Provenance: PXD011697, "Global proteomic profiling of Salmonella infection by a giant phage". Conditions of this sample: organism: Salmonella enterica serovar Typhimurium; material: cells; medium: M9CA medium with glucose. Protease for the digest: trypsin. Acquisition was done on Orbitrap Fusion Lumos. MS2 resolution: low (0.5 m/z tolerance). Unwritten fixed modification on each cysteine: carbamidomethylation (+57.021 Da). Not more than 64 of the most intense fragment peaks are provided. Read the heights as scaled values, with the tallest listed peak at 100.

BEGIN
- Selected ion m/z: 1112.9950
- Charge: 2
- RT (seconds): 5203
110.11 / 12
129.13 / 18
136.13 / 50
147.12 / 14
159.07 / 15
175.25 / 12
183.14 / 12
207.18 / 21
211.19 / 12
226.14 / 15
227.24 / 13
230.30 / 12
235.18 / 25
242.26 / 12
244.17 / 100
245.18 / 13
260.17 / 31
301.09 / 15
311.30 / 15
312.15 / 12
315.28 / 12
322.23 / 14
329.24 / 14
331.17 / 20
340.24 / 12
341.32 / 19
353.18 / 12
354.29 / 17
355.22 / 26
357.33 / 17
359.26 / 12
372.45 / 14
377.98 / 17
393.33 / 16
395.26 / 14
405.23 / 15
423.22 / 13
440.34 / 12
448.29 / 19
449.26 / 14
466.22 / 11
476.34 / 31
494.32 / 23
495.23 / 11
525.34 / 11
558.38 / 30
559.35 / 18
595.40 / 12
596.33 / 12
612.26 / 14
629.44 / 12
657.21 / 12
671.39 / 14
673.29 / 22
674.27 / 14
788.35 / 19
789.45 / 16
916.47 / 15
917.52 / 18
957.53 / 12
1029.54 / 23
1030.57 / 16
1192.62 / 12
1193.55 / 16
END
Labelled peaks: y1 147.12; y2 244.17; y4 558.38; y5 673.29; y6 788.35; y7 916.47; y8 1029.54; y9 1192.62; b2 235.18; b3 322.23; b5 494.32; b6 657.21; y1-H2O 129.13; y2-H2O 226.14; y3-H2O 354.29; y3-NH3 355.22; b5-H2O 476.34; a2 207.18; a5 466.22; imm. W 159.07; y8 isotope 1030.57
Peptide call: YASGDYFTQYLQDDWQPK
Assignment confidence: confident, 99%
Elemental formula: C103H137N23O33 | Theoretical neutral mass: 2223.9749 Da | Precursor mass error: +0.2 ppm | Bond coverage: 12 of 17 | Precursor neutral mass: 2223.975 Da | Order taken from the database: Y1-A2, G4-D5, F7-Q9, W15-Q16